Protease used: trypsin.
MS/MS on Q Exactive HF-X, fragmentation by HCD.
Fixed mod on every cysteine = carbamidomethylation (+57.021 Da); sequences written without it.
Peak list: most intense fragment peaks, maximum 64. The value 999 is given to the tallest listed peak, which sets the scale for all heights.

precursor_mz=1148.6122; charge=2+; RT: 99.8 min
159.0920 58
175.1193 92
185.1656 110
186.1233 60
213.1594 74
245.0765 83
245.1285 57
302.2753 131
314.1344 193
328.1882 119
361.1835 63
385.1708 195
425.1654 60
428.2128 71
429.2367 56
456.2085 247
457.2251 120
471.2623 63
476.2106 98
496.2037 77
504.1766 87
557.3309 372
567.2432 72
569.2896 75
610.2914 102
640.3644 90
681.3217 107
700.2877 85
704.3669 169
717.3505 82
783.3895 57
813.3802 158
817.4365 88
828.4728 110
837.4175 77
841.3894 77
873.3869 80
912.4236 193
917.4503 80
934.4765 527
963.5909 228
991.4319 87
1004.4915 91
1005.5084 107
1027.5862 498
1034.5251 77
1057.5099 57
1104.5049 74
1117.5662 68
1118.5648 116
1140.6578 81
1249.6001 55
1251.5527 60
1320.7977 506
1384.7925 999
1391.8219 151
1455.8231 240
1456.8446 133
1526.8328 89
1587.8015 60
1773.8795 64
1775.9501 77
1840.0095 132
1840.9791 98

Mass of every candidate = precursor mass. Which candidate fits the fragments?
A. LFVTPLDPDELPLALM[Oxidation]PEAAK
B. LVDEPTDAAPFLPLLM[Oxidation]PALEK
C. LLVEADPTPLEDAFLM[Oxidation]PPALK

B; LVDEPTDAAPFLPLLM[Oxidation]PALEK.

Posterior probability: 99%
Peak labels: a2 (185.1656), b2 (213.1594), int PTD (314.1344), b3 (328.1882), int PTDA (385.1708), a4 (429.2367), int PTDAA (456.2085), b4 (457.2251), int PLLM[Oxidation] (471.2623), y5 (557.3309), y6-CH4SO (640.3644), y6 (704.3669), y7 (817.4365), b8 (841.3894), b9 (912.4236), y9-CH4SO (963.5909), y9 (1027.5862), y10 (1140.6578), y12-CH4SO (1320.7977), y12 (1384.7925), y13-CH4SO (1391.8219), y13 (1455.8231), y17 (1840.0095)